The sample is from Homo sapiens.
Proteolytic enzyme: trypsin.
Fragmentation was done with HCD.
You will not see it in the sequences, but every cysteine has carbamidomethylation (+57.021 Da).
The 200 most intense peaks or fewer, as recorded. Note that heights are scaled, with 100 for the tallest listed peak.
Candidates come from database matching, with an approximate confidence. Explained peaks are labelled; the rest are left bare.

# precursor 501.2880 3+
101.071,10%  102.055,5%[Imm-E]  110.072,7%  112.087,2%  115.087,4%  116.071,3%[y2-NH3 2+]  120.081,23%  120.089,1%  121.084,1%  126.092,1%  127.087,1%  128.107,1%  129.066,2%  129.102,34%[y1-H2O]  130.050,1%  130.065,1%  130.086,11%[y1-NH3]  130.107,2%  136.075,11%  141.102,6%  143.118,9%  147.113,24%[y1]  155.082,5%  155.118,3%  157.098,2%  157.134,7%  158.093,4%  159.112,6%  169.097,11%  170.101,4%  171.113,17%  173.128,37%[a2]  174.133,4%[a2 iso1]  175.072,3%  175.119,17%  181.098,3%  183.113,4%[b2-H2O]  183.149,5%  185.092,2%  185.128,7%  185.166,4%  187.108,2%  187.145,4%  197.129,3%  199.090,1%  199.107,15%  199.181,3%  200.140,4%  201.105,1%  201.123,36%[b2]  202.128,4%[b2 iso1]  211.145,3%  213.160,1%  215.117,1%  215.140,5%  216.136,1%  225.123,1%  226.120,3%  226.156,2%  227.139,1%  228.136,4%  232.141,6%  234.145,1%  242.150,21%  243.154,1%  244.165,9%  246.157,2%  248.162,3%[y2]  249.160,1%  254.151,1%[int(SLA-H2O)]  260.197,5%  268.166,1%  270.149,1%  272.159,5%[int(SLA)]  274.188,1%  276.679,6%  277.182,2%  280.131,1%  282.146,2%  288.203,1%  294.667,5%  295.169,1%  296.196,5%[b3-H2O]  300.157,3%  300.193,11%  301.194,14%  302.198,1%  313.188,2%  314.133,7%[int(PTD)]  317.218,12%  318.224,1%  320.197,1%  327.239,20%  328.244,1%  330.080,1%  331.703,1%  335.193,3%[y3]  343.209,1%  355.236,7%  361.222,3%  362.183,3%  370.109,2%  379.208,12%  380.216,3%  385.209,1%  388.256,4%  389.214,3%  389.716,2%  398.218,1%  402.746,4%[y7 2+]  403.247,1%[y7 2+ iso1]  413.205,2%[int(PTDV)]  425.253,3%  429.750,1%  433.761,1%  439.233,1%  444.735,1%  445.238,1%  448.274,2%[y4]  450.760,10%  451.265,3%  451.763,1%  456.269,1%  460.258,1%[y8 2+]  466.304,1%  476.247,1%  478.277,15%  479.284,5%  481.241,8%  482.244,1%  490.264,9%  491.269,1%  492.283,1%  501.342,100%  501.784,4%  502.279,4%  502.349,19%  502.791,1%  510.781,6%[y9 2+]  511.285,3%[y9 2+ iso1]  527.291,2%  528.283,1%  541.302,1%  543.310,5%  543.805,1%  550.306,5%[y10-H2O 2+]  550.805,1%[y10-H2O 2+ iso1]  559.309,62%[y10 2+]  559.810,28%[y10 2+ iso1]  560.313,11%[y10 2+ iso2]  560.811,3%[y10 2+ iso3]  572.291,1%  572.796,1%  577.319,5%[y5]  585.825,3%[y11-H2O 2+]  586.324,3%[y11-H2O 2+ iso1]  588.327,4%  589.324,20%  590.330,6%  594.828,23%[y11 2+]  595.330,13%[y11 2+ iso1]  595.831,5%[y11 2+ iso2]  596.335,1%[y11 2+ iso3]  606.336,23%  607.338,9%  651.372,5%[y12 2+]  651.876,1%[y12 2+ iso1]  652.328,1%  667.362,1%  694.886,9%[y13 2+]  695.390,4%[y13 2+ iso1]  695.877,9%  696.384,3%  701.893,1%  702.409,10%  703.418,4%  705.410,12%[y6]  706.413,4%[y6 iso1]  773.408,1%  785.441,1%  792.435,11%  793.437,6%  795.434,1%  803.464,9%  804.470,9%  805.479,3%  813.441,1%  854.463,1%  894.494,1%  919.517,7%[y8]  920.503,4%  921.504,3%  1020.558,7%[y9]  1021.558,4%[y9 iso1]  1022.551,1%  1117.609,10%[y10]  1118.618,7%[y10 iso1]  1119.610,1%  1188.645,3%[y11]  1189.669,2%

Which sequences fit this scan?
ISLAPTDVKELSTK
Reliability: very high

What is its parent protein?
Ataxin-2-like protein (ATXN2L, Q8WWM7), residues 499 to 512.

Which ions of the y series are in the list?
y1, y2, y3, y4, y5, y6, y7, y8, y9, y10, y11, y12 and y13.

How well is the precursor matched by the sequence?
The mass error is +1.5 ppm, as the calculated m/z is 501.2873.

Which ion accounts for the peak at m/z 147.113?
m/z 147.113: y1, the last residue (K), charge 1+.